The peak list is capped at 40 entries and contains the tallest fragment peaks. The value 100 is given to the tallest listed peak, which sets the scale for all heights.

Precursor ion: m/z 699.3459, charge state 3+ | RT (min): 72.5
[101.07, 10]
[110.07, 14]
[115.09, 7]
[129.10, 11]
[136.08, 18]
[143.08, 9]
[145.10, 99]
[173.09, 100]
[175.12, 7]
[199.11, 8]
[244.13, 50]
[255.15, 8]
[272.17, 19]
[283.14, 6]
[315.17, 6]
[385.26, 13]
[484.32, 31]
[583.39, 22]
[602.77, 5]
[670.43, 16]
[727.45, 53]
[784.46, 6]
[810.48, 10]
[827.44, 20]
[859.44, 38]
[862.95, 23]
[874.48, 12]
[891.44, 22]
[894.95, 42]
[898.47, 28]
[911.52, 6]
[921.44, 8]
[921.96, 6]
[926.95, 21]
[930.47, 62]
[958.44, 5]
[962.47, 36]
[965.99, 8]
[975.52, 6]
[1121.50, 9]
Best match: TAAAGM[Oxidation]RPEGYTM[Oxidation]GSVVLPR
Assignment confidence: 0.99
PTMs: oxidation on M6 and oxidation on M13
Precursor mass error: -1.5 ppm
Bonds covered: 13 of 19
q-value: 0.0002
Taxon: Aedes aegypti
Neutral mass: 2095.016 Da
Residues the ladder does not order: T1-A2, G5-G10
Peak assignments:
115.09,internal-AA-CO
136.08,immonium Y
143.08,internal-AA
145.10,a2
173.09,b2
175.12,y1
244.13,b3
255.15,y2-NH3
272.17,y2
315.17,b4
385.26,y3
484.32,y4
583.39,y5
602.77,b12-H2O++
670.43,y6
727.45,y7
810.48,y8-CH4SO
859.44,y16-CH4SO++
874.48,y8
891.44,y16++
894.95,y17-CH4SO++
911.52,y9-CH4SO
926.95,y17++
930.47,y18-CH4SO++
958.44,b10
962.47,y18++
975.52,y9
1121.50,b11

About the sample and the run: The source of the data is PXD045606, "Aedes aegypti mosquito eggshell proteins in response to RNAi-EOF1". Source species: Aedes aegypti aegypti. Eggshells enriched by Dounce homogenization and filtration, extracted in 6 M guanidine HCl, ethanol precipitated, run 1 cm into SDS-PAGE gel, in-gel trypsin/LysC digestion, Q Exactive Plus nanoESI LC-MS/MS. Conditions of this sample: material: eggshell from mature ovarian follicles; extract: 6 M guanidine hydrochloride extraction, gel band; time: 4 days after blood meal. The peptides result from digestion with trypsin. Instrument: Q Exactive Plus.